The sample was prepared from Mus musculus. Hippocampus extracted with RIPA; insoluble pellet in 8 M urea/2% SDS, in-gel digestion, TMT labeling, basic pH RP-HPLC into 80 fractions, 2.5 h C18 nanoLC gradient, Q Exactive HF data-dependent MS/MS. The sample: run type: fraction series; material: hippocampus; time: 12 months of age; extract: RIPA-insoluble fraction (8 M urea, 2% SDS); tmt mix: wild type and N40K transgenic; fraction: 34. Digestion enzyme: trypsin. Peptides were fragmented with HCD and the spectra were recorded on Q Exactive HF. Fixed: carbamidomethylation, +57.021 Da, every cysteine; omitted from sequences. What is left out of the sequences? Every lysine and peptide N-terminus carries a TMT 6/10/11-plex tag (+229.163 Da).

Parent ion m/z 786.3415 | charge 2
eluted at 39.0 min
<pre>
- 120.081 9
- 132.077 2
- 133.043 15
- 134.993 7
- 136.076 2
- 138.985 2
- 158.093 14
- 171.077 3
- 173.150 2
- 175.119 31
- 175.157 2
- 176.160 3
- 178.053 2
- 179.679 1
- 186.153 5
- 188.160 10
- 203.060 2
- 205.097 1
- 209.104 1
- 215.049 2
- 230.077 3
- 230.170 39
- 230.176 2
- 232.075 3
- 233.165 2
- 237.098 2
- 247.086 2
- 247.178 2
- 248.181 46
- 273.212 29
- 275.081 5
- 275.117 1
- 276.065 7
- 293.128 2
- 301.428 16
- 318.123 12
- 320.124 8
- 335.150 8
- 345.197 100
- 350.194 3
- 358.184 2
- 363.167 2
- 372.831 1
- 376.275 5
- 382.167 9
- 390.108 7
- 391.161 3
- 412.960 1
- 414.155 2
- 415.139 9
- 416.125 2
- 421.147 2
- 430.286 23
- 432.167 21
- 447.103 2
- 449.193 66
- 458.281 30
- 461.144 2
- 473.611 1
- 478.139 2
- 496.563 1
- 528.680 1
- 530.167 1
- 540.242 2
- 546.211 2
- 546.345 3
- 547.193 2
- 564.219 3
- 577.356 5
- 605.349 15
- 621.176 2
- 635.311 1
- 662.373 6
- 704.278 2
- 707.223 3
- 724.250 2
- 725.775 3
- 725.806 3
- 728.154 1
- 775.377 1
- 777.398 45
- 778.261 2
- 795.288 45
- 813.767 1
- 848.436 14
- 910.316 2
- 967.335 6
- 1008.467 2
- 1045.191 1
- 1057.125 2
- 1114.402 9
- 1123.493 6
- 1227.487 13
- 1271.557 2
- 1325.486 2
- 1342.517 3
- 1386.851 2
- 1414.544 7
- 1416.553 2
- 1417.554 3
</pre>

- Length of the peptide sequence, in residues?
  11 residues long.

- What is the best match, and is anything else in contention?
    DIFGDACDNCR 99%

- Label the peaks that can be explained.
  {"345.197": "b1", "449.193": "y3", "795.288": "y6", "777.398": "b5", "230.170": "tag ion", "175.119": "y1", "458.281": "b2", "430.286": "a2", "432.167": "y3-NH3", "133.043": "imm(C(cam))", "605.349": "b3", "158.093": "y1-NH3", "848.436": "b6", "1227.487": "y10", "318.123": "y2-NH3", "120.081": "imm(F)", "1114.402": "y9", "335.150": "y2", "320.124": "internal-FGD", "390.108": "internal-CDN", "276.065": "internal-CD", "1123.493": "b8", "967.335": "y8", "662.373": "b4", "275.081": "internal-NC", "577.356": "a3", "391.161": "internal-FGDA", "707.223": "y5-NH3", "564.219": "y4", "232.075": "internal-AC", "230.077": "internal-DN", "724.250": "y5", "1008.467": "b7", "461.144": "internal-ACDN", "910.316": "y7", "778.261": "y6-NH3", "547.193": "y4-NH3", "247.086": "internal-NC-CO", "546.211": "y4-H2O", "205.097": "internal-FG"}

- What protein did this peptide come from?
  Thrombospondin-4 (Thbs4, Q9Z1T2), residues 539 to 549.

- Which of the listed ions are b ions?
  b1, b2, b3, b4, b5, b6, b7 and b8.